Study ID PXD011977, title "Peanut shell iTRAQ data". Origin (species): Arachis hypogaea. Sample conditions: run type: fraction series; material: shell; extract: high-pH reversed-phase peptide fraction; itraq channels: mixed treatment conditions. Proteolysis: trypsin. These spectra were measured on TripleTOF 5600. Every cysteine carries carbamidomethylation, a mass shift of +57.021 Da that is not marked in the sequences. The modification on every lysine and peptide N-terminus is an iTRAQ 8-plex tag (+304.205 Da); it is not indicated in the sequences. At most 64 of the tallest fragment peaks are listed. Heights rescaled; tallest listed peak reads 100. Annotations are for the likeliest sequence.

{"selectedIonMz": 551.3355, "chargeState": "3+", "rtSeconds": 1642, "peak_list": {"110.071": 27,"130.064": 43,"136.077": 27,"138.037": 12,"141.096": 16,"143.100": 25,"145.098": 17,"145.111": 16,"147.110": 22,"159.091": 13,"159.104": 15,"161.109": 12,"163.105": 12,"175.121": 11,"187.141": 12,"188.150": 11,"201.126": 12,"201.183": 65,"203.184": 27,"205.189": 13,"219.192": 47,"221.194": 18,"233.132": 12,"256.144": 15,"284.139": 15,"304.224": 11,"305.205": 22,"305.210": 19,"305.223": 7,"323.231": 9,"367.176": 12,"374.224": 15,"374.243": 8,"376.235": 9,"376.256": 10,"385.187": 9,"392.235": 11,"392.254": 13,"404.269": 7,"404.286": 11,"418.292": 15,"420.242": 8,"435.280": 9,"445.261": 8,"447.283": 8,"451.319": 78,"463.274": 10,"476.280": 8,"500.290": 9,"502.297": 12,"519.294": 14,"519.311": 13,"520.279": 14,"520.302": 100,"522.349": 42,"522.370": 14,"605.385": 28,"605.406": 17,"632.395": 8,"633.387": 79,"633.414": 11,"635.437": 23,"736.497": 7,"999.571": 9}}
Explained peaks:
- y1 +K, 451.319
- y2 +A, 522.349
- y3 +L, 635.437
- y4 +T, 736.497
- b2 +SA, 463.274
- b3 +G, 520.302
- b4 +L, 633.387
- b3-H2O, 502.297
- b7-H2O, 999.571
- a2, 435.280
- int PWT-H2O, 367.176
- int PWT, 385.187
- immonium W, 159.091
- intact tag, 305.210
Sequence: SAGLPWTLAK (confidence 99%)
Elemental formula: C63[13C]14H126N18[15N]2O19 | Theoretical neutral mass: 1650.9919 Da | Mass error: -4.3 ppm | Share of listed intensity explained: 34% | Bonds covered: 7 of 9 | Observed mass: 1650.985 Da